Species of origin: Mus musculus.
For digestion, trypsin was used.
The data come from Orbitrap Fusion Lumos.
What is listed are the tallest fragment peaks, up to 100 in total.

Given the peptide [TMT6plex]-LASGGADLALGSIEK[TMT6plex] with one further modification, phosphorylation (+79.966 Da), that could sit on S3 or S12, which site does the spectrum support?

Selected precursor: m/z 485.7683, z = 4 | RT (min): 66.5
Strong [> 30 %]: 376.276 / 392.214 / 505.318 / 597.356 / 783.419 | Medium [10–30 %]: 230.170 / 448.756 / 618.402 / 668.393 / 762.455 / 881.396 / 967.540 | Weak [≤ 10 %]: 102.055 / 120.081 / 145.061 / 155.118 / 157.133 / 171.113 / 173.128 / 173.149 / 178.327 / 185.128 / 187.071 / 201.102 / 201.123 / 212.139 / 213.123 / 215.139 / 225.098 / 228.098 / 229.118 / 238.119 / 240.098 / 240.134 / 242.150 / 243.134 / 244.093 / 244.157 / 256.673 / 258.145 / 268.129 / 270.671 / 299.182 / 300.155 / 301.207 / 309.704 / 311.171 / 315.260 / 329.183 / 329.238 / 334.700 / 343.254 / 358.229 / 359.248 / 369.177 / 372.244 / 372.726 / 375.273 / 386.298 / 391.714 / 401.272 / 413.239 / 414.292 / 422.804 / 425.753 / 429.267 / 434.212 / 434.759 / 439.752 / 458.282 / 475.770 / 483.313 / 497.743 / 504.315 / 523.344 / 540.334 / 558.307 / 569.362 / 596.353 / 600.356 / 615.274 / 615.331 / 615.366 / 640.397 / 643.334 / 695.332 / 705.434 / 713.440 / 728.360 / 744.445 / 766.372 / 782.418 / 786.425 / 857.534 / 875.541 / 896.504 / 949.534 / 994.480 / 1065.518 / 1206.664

S3 is the site: [TMT6plex]-LAS[Phospho]GGADLALGSIEK[TMT6plex]. y4 at 705.434, y5 at 762.455 and b7 at 881.396 can be explained by S3 but not by S12.

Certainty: firm, 99%
Fragment annotation:
783.419 → b7-H3PO4
505.318 → y2
376.276 → y1
597.356 → b5-H3PO4
967.540 → b9-H3PO4
762.455 → y5
618.402 → y3
230.170 → intact tag
881.396 → b7
668.393 → b6-H3PO4
896.504 → b8-H3PO4
201.123 → SI internal
173.128 → SI-CO internal
244.157 → y2-H2O(2+)
300.155 → ADL internal
705.434 → y4
744.445 → y5-H2O
240.134 → LGS-H2O internal
343.254 → b1
229.118 → DL internal
695.332 → b5
540.334 → b4-H3PO4
157.133 → LA-CO internal
414.292 → b2
483.313 → b3-H3PO4
1065.518 → b9
185.128 → LA internal
429.267 → y6-H2O(2+)
309.704 → y3(2+)
102.055 → imm(E)
243.134 → IE internal
372.726 → y5-H2O(2+)
244.093 → GAD internal
875.541 → y6
258.145 → LGS internal
187.071 → AD internal
994.480 → b8
171.113 → LG internal
215.139 → IE-CO internal
145.061 → GS internal
315.260 → a1
413.239 → DLAL internal
242.150 → ALG internal
857.534 → y6-H2O
329.183 → ALGS internal
766.372 → b6
359.248 → y1-NH3
386.298 → a2